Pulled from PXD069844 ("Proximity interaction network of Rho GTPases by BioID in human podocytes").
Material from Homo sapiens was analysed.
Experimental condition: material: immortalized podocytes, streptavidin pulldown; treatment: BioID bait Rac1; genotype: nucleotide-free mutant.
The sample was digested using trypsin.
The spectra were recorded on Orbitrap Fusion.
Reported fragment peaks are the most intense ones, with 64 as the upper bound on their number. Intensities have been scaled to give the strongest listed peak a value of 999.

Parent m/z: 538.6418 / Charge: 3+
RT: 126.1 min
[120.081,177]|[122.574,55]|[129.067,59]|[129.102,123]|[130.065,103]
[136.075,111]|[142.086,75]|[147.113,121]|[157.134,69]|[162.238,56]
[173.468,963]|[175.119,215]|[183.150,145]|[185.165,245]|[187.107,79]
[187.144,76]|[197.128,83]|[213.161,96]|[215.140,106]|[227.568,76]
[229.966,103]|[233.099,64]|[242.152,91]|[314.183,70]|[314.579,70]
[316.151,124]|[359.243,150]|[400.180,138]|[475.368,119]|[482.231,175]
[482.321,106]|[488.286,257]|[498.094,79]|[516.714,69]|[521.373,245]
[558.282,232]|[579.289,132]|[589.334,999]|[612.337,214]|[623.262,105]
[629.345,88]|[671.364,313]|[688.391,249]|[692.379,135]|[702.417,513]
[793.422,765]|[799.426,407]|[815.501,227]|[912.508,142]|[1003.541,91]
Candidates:
1. K(+58.01)ELELQILTEAIR	likely, 70%
Fragment matches:
589.334 → y5+
702.417 → y6+
799.426 → b6+
671.364 → b5+
488.286 → y4+
558.282 → b4+
815.501 → y7+
175.119 → y1+
359.243 → y3+
912.508 → b7+
316.151 → b2+